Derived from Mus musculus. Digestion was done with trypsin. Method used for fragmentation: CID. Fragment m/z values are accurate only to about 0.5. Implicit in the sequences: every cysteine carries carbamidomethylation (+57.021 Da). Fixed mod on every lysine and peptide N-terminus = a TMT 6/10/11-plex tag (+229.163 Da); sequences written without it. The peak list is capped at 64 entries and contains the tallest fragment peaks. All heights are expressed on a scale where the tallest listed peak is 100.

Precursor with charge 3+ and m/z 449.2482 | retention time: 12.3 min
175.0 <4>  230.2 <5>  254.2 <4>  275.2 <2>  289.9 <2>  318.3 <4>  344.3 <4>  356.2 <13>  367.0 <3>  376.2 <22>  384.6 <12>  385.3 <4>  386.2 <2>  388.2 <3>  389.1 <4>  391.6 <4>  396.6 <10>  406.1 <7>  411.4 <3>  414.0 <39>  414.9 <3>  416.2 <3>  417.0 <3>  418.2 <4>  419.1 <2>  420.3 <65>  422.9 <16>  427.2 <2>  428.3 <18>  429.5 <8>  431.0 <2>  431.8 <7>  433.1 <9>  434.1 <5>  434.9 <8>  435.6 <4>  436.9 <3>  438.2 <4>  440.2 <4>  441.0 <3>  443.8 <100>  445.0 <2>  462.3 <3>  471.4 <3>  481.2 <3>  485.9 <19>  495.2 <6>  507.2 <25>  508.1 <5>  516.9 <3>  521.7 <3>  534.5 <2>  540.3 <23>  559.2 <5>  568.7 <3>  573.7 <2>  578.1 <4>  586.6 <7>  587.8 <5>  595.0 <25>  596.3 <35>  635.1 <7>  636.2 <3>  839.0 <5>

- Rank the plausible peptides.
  {"HASGEGAMK": 0.99}

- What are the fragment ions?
  b(5)²⁺ at 356.2, b(1) at 367.0, y(1) at 376.2, b(6)²⁺ at 384.6, b(7)²⁺ at 420.3, b(2) at 438.2, b(8)²⁺ at 485.9, y(2) at 507.2, y(2) iso1 at 508.1, y(3) at 578.1, y(4) at 635.1, y(4) iso1 at 636.2

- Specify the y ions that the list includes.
  y1, y2, y3 and y4.

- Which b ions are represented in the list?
  b1, b2, b5, b6, b7 and b8.

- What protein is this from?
  Guanylate cyclase soluble subunit beta-1 (Gucy1b1, O54865), residues 437 to 445.